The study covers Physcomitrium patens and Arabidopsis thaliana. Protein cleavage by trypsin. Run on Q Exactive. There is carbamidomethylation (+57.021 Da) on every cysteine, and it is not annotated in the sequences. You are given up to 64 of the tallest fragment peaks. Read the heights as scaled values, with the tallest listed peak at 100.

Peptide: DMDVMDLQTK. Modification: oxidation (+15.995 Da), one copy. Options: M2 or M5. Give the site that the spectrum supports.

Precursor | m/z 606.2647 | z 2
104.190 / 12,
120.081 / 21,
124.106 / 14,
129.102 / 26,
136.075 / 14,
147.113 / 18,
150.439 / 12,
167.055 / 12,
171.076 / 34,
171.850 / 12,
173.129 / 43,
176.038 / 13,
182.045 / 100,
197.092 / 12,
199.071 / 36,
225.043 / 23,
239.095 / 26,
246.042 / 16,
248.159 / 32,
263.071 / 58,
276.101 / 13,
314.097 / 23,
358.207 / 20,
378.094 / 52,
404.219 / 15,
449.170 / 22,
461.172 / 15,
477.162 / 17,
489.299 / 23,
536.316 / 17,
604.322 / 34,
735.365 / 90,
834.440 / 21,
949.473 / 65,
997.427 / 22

Fits M2, not M5: b_2 at 263.071, y_6 at 735.365 and y_8 at 949.473. Localized to M2: DM[Oxidation]DVMDLQTK.

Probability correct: 99%
Peak annotations: 129.102 -> y_1-H2O, 147.113 -> y_1, 199.071 -> b_2-CH4SO, 248.159 -> y_2, 263.071 -> b_2, 314.097 -> b_3-CH4SO, 358.207 -> y_3-H2O, 378.094 -> b_3, 449.170 -> a_4, 477.162 -> b_4, 489.299 -> y_4, 604.322 -> y_5, 735.365 -> y_6, 834.440 -> y_7, 949.473 -> y_8